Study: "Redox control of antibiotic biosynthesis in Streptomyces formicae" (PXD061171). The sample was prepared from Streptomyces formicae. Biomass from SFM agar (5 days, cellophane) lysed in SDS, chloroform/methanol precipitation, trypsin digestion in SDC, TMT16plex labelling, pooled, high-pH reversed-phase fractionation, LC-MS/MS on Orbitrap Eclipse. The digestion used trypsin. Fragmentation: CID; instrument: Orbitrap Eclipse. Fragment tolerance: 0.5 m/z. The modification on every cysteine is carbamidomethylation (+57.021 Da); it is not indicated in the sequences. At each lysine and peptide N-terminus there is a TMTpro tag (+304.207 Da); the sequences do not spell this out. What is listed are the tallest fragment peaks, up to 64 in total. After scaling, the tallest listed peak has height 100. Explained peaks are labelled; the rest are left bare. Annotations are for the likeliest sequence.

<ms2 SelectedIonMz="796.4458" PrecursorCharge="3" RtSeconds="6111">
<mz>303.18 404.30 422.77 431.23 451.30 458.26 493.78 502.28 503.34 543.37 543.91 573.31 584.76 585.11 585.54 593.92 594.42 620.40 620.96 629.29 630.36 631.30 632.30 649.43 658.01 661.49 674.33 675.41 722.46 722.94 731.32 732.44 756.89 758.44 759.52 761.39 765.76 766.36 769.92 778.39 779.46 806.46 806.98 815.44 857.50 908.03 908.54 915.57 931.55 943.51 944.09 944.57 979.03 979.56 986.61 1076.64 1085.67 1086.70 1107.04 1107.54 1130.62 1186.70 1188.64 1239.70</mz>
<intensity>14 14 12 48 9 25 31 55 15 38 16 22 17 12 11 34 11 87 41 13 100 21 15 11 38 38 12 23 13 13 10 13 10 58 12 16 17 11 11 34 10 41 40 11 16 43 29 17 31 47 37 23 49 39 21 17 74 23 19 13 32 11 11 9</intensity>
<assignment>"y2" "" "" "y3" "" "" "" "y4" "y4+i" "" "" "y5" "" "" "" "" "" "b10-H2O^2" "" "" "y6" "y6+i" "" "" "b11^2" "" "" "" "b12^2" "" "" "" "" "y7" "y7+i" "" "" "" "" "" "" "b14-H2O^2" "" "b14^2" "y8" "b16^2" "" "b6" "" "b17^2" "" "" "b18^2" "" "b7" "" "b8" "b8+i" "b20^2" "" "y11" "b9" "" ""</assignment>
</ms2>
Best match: LLAELAAVTAGESVQGAAQQR
Reliability: 99%
Next best: -
Molecular formula: C96[13C]7H176N28[15N]2O34 | Calculated mass: 2386.3141 Da | Explained intensity: 53% | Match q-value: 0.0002 | Protein: Forsythia cell detaching factor protein (KY5_6874c, A0A291QJY9) | Measured neutral mass: 2386.316 Da | Order not fixed by the main ion series: L1-A6